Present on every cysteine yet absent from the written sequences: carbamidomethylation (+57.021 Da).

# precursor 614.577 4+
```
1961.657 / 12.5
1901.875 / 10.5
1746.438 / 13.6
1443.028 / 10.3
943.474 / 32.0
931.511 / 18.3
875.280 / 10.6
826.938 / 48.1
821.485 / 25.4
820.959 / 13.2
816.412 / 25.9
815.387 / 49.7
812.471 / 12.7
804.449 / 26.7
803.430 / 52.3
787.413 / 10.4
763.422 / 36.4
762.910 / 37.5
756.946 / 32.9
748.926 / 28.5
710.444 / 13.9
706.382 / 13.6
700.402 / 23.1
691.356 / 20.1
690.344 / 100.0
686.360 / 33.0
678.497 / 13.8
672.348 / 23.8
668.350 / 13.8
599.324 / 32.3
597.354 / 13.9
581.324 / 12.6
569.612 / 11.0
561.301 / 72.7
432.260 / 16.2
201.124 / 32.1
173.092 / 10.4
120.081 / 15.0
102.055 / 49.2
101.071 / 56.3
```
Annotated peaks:
mz,ion
101.071,imm(Q)
102.055,imm(E)
173.092,a2
201.124,internal-LS
432.260,y3
561.301,y4
599.324,b5
668.350,b6-H2O
686.360,b6
690.344,y5
706.382,b12^2
762.910,b13^2
803.430,y6
815.387,b7
820.959,y13^2
826.938,b14^2
Possible peptides:
#1 AERELSEQIQRALQLEEERK, probability 90%
Modifications: none
Chemical formula: C102H175N33O37
Monoisotopic mass: 2454.2827 Da
Cleavages seen: 9 of 19
Organism: Homo sapiens
Neutral mass: 2454.279 Da
Order taken from the database: A1-L5, Q8-A12, E18-K20

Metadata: The biological source of the sample is Homo sapiens. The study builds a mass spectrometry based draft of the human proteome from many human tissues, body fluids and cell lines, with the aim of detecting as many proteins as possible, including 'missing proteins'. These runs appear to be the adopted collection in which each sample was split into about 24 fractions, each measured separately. The peptides result from digestion with trypsin. MS2 fragmentation method: HCD.